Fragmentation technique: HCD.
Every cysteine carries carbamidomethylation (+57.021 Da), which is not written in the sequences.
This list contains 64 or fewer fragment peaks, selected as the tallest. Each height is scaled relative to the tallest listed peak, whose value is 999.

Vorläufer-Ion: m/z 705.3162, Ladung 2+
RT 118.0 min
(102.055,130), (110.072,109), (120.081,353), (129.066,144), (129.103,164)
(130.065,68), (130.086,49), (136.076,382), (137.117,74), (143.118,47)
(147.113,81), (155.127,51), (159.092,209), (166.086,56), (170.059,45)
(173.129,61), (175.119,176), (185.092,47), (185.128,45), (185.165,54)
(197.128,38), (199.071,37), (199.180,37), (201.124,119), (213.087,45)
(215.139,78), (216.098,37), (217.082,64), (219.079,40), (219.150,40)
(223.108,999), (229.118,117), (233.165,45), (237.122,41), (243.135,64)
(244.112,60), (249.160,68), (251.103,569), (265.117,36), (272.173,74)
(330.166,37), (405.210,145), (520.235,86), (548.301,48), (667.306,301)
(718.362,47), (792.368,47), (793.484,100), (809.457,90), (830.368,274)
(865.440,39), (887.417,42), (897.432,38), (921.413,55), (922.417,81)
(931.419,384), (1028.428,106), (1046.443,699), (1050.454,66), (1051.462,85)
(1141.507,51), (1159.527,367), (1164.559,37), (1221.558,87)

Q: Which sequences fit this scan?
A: SYIDTYFDTER - secure

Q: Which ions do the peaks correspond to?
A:
102.055: immonium E
120.081: immonium F
136.076: immonium Y
175.119: y1
199.071: int(DT-H2O)
201.124: int(ID-CO)
217.082: int(DT)
223.108: a2
229.118: int(ID)
237.122: int(TY-CO)
251.103: b2
265.117: int(TY)
330.166: int(IDT)
405.210: y3
520.235: y4
667.306: y5
830.368: y6
931.419: y7
1028.428: y8-H2O
1046.443: y8
1141.507: y9-H2O
1159.527: y9

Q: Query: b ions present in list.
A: b2.

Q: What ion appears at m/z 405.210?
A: m/z 405.210 represents y3, namely the last 3 residues (TER), charge 1+.

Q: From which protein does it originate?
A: Beta-secretase 2 (BACE2, Q9Y5Z0), residues 124 to 134.

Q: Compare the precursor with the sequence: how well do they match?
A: +2.2 ppm, based on a calculated m/z of 705.3146.